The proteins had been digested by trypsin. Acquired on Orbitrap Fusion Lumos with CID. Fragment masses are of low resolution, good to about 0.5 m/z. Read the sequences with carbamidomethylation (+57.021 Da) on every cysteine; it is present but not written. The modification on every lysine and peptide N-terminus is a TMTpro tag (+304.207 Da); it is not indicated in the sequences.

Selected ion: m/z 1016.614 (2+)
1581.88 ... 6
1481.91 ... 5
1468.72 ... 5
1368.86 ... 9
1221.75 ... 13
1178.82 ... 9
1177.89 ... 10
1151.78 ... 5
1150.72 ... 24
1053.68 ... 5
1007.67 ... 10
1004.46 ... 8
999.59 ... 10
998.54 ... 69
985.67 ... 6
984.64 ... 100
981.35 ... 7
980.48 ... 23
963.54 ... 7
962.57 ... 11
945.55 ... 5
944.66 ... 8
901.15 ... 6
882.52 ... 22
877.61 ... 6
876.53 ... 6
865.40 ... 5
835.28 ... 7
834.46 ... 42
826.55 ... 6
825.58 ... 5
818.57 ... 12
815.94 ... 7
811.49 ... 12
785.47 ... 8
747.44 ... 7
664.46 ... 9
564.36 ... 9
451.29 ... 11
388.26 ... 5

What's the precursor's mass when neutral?
Subtract 1.00728 from the m/z and multiply the result by 2: 2031.213 Da.

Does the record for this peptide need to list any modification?
Yep: oxidation on M1.

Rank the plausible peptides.
M(+15.99)VLFAPNIYVLK
Conf.: firm
Runners-up: none close

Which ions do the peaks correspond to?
[(451.29, "y1"), (564.36, "y2"), (664.46, "b3"), (811.49, "b4"), (826.55, "y4"), (882.52, "b5"), (962.57, "b6-NH3"), (963.54, "b6-NH3+i"), (1007.67, "precursor-H2O²⁺"), (1053.68, "y6"), (1150.72, "y7"), (1151.78, "y7+i"), (1221.75, "y8"), (1368.86, "y9"), (1468.72, "b10"), (1481.91, "y10"), (1581.88, "b11")]

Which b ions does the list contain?
b3, b4, b5, b10 and b11.

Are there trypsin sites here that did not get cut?
No, none.

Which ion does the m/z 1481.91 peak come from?
That peak, m/z 1481.91, is y10: the last 10 residues (LFAPNIYVLK), charge 1+.

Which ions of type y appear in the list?
y1, y2, y4, y6, y7, y8, y9 and y10.